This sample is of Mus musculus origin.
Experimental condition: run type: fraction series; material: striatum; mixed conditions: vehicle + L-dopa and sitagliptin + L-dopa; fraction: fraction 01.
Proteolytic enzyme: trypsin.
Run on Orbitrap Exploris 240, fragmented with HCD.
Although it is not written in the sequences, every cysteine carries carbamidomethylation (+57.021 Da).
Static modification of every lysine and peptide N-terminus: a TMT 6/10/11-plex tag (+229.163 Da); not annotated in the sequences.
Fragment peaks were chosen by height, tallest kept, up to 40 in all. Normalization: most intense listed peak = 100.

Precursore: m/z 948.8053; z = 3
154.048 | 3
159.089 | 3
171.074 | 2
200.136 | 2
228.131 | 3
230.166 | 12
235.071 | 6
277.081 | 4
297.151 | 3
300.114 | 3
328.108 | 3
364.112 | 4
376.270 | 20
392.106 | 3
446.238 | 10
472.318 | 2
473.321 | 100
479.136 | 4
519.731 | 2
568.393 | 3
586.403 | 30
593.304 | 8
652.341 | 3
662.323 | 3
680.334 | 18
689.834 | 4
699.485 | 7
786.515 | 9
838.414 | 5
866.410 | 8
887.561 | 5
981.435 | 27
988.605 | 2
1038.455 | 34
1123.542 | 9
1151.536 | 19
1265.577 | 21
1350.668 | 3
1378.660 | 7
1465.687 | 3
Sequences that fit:
- TDFSWDGINLSM[Oxidation]EDTTSILPK (high, 99%)
PTMs: oxidation on M12
Bond coverage: 17 of 20
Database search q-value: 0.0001
Species: Mus musculus
Observed mass: 2843.394 Da
Order not fixed by the main ion series: T1-D2, M12-D14
Identified fragments: 159.09 (imm(W)), 200.14 (internal IN-CO), 228.13 (internal IN), 230.17 (tag ion), 235.07 (internal SM[Oxidation]), 277.08 (internal M[Oxidation]E), 364.11 (internal SM[Oxidation]E), 376.27 (y(1)), 392.11 (internal M[Oxidation]ED), 446.24 (b(2)), 473.32 (y(2)), 479.14 (internal SM[Oxidation]ED), 568.39 (y(3)-H2O), 586.40 (y(3)), 593.30 (b(3)), 652.34 (a(4)), 662.32 (b(4)-H2O), 680.33 (b(4)), 699.49 (y(4)), 786.52 (y(5)), 838.41 (a(5)), 866.41 (b(5)), 887.56 (y(6)), 981.44 (b(6)), 988.61 (y(7)), 1038.46 (b(7)), 1123.54 (a(8)), 1151.54 (b(8)), 1265.58 (b(9)), 1350.67 (a(10)), 1378.66 (b(10)), 1465.69 (b(11))